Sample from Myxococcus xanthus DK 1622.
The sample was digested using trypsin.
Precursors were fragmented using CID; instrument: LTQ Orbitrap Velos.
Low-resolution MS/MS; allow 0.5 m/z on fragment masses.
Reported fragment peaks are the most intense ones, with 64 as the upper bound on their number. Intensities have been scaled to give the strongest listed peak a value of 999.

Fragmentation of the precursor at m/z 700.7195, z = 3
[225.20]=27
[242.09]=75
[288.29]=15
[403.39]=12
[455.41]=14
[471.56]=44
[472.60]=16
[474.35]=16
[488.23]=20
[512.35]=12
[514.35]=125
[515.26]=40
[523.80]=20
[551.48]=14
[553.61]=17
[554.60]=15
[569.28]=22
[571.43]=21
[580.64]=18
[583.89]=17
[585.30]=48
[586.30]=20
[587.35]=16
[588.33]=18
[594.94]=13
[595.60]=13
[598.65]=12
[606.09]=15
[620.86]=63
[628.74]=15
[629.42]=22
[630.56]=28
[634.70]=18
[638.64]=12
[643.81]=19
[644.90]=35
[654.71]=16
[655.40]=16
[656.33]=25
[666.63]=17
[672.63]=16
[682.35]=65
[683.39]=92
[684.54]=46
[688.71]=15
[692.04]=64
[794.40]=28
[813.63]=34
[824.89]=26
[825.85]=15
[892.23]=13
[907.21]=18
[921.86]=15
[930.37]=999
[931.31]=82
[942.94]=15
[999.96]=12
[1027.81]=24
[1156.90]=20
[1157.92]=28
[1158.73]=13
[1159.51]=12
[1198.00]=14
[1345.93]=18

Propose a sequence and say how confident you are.
LQPLGQVHTVDVLADPEIR, near certain

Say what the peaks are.
514.35 -> y4 | 629.42 -> y5 | 813.63 -> y7 | 1027.81 -> y9 | 824.89 -> y15++ | 930.37 -> y17++ | 242.09 -> b2 | 794.40 -> b15++ | 682.35 -> y6-H2O | 225.20 -> b2-NH3 | 692.04 -> b13-H2O++ | 515.26 -> y4 iso1

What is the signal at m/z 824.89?
The ion y15++ accounts for m/z 824.89: the last 15 residues (GQVHTVDVLADPEIR), charge 2+.

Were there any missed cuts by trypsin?
No missed sites.

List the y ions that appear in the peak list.
y4, y5, y7, y9, y15 and y17.

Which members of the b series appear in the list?
b2 and b15.